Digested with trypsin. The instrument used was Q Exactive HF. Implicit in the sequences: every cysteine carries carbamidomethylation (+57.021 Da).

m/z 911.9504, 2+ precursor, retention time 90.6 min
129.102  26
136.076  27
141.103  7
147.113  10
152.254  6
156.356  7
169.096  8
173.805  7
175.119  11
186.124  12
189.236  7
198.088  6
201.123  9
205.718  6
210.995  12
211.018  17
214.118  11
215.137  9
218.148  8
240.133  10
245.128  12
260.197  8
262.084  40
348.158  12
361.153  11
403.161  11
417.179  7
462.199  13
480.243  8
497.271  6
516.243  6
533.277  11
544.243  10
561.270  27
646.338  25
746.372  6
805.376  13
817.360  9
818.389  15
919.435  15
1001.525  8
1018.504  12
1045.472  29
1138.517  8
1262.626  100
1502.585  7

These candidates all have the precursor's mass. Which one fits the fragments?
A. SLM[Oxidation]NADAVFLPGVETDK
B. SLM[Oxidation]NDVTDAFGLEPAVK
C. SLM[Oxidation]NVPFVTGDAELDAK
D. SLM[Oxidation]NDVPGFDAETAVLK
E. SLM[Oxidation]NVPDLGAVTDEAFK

Option C, SLM[Oxidation]NVPFVTGDAELDAK. How many b and y ions match? 5 for A, 4 for B, 11 for C, 6 for D and 6 for E.

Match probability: 0.99
What each peak is:
ion	m/z
y1-H2O	129.102
y1	147.113
internal-NV-CO	186.124
b2	201.123
internal-NV	214.118
y2	218.148
internal-PF	245.128
internal-M[Oxidation]N	262.084
b3	348.158
internal-M[Oxidation]NV	361.153
b4	462.199
b5-CH4SO	497.271
a5	533.277
b5-NH3	544.243
b5	561.270
y6	646.338
y8	818.389
y9	919.435
y10	1018.504
y12	1262.626